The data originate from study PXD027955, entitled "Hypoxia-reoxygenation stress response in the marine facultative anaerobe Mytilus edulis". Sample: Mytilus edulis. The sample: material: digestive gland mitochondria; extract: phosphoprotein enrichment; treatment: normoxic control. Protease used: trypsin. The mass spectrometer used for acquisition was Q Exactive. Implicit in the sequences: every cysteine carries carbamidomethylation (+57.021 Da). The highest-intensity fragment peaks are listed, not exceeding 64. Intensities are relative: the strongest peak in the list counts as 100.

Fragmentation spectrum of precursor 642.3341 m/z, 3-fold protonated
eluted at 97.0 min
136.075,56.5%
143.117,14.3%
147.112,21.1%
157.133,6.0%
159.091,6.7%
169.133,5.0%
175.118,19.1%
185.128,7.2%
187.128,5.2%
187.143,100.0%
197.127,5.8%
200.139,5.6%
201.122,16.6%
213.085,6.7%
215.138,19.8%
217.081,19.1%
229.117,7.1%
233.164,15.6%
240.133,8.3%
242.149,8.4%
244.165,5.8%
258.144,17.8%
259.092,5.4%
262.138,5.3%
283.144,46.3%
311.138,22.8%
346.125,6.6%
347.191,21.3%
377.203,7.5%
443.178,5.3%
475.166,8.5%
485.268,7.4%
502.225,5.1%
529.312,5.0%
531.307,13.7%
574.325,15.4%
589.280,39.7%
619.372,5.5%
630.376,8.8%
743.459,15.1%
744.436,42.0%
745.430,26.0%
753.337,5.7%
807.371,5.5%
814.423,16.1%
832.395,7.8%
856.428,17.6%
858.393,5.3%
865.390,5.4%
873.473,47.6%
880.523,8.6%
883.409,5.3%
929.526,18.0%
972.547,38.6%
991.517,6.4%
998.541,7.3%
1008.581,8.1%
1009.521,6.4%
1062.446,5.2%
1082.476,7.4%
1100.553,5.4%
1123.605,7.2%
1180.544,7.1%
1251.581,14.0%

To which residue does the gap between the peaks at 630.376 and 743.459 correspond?
The gap equals 113.083 and corresponds to leucine or isoleucine (L/I), which has a residue mass of 113.084.

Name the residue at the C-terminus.
Lysine (K)

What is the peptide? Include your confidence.
  TLSEEEIDQHLVAIAEK [0.99]

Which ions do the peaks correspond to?
187.143 a2, 347.191 y3, 147.112 y1, 215.138 b2, 258.144 y2-18, 743.459 y7, 531.307 y5, 630.376 y6, 880.523 y8, 475.166 internal SEEE, 1008.581 y9, 1123.605 y10, 346.125 internal SEE, 197.127 b2-18

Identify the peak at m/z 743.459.
At m/z 743.459: y7, corresponding to the last 7 residues (LVAIAEK), charge 1+.